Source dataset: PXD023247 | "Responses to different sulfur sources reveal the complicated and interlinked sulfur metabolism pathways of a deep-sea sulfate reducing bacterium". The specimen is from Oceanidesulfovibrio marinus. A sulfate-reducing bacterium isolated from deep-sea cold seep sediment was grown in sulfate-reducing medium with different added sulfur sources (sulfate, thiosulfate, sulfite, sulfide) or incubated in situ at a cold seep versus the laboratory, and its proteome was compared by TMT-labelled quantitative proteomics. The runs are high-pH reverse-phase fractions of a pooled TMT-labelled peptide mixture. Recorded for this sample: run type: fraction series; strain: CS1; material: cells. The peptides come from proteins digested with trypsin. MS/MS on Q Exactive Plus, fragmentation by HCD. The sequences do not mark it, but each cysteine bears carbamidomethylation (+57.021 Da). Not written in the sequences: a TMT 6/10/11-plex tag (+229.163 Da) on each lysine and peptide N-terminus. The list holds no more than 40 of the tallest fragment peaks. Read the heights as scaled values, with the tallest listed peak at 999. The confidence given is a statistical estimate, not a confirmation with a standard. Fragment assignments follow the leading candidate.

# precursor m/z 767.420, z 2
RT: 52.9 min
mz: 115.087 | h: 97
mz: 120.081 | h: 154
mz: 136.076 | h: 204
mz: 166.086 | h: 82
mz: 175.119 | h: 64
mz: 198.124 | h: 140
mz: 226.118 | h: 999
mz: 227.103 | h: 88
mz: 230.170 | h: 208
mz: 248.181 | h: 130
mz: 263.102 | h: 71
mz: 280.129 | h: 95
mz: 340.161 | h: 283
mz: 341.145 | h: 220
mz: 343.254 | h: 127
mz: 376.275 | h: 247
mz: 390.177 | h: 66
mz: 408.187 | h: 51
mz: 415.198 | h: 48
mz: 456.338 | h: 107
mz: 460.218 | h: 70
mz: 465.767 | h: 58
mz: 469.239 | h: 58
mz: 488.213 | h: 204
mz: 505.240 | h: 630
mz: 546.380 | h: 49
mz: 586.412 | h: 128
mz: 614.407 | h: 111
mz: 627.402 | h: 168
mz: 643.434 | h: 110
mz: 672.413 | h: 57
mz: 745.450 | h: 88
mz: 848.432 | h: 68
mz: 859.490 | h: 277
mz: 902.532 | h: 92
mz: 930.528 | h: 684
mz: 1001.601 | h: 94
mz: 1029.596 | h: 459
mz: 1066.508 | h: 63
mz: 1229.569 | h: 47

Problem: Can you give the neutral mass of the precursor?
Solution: 1532.825 Da, from (m/z − 1.00728) × 2.

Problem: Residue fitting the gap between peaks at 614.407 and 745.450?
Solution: Taking the difference yields 131.043, in agreement with methionine (M), residue mass 131.040.

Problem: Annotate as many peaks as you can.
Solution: y1 +F at 166.086; y2 +N at 280.129; y3 +Q at 408.187; y4 +P at 505.240; b1 +L at 343.254; b2 +L at 456.338; b4 +GT at 614.407; b5 +M at 745.450; b6 +N at 859.490; b7 +A at 930.528; b8 +V at 1029.596; y2-NH3 at 263.102; y3-H2O at 390.177; y4-NH3 at 488.213; a4 at 586.412; a7 at 902.532; a8 at 1001.601; internal PQ-CO at 198.124; internal PQ at 226.118; internal PQN at 340.161; imm. F at 120.081; intact tag at 230.170

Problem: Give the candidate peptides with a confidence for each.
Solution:
  LLGTMNAVPQNF (almost certain, 99%)

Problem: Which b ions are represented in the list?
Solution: b1, b2, b4, b5, b6, b7 and b8.